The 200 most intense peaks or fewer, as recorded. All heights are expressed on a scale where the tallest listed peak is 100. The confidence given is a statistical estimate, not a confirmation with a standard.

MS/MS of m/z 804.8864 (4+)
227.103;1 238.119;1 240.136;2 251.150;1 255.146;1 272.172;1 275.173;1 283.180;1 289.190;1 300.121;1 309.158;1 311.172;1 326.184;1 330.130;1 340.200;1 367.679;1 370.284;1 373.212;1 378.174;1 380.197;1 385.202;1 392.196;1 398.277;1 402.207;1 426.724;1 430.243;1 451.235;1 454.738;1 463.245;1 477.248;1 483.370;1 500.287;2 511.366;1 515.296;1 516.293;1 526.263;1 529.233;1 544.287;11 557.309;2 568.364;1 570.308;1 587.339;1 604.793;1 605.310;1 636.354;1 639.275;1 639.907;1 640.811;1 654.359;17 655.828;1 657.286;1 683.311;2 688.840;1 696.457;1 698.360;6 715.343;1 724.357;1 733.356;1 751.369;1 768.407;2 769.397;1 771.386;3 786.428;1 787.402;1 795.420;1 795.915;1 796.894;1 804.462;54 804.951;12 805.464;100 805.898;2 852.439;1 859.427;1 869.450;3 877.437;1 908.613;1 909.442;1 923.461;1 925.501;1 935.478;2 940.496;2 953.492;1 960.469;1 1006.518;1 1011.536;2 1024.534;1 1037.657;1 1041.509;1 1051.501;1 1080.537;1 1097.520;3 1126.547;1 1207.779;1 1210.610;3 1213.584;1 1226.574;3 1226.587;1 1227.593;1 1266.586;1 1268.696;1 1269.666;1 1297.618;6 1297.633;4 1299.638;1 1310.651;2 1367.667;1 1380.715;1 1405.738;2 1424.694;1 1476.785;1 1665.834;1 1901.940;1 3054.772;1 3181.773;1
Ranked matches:
1. RTTANPGPGTASDAPAAAGQGGPSDAATNPGPGAAGK [near certain, 99%]
PTMs: none
Monoisotopic mass: 3215.5192 Da
Mass error: -0.8 ppm
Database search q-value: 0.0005
Source protein: Molybdopterin adenylyltransferase (mog, A0ABY3Z554)
Residues: 30-66
Interpreted peaks:
internal-APA 240.136
y3 275.173
internal-PSD 300.121
internal-PGPG 309.158
internal-APAA 311.172
internal-PGPGA 380.197
b9++ 426.724
b4 430.243
internal-PGPGAA 451.235
b10++ 477.248
y6 500.287
a5 516.293
b5-H2O 526.263
internal-PGTASD 529.233
b5 544.287
y7 557.309
b13-H2O++ 604.793
b14-NH3++ 640.811
y8 654.359
y15++ 655.828
b15-H2O++ 688.840
b7 698.360
y34++++ 715.343
b16-H2O++ 724.357
b16++ 733.356
y9-NH3 751.369
y9 768.407
b8 795.420
b9 852.439
y10 869.450
y11-NH3 923.461
b10-H2O 935.478
y11 940.496
b10 953.492
y23++ 960.469
b11-H2O 1006.518
y12 1011.536
b11 1024.534
y13 1126.547
y14 1213.584
b13 1226.574
b14 1297.618
y15 1310.651
y16 1367.667
y17 1424.694
y23-H2O 1901.940

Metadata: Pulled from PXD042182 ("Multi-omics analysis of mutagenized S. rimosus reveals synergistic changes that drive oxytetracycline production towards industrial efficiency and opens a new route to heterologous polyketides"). The sample material stems from Streptomyces rimosus subsp. rimosus. The sample: material: cells. The digesting enzyme was trypsin. The experiment used Q Exactive HF as its mass spectrometer. Charge deconvolution was applied to those fragments whose charge was readable.